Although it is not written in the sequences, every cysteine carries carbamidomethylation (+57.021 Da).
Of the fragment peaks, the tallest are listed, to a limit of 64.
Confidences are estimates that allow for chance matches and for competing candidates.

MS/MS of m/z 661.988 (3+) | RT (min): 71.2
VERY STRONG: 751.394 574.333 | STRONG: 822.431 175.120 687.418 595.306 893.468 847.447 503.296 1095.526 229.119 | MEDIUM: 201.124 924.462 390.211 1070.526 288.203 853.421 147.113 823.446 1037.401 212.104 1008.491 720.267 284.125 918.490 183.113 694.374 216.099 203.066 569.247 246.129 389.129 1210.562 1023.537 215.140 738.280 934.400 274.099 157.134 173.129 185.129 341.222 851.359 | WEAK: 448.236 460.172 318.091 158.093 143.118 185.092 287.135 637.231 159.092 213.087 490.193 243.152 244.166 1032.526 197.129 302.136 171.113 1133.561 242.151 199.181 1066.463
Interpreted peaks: 158.093: y(1)-NH3 | 175.120: y(1) | 212.104: b(2) | 287.135: int(TNA) | 390.211: y(3) | 490.193: b(4) | 503.296: y(4) | 574.333: y(5) | 637.231: b(5) | 687.418: y(6) | 720.267: b(6)-H2O | 738.280: b(6) | 847.447: y(7) | 851.359: b(7) | 918.490: y(8) | 934.400: b(8)-H2O | 1032.526: y(9) | 1066.463: b(9)
Best candidate: PNYDM(ox)TLTNACIALSQR, fairly high
Mods: oxidation on M5 | Chemical formula: C82H134N24O29S2 | Theoretical neutral mass: 1982.9190 Da | Share of listed intensity explained: 33% | Cleavages seen: 13 of 16 | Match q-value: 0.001 | Organism: Homo sapiens | Order not fixed by the main ion series: P1-N2, Y3-D4, S15-Q16

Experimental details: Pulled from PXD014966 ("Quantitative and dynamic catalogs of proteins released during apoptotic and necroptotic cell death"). Biological source: Homo sapiens. Experimental condition: time: 7 h; method: label-free. Proteolysis was carried out with trypsin. Fragmentation type: HCD.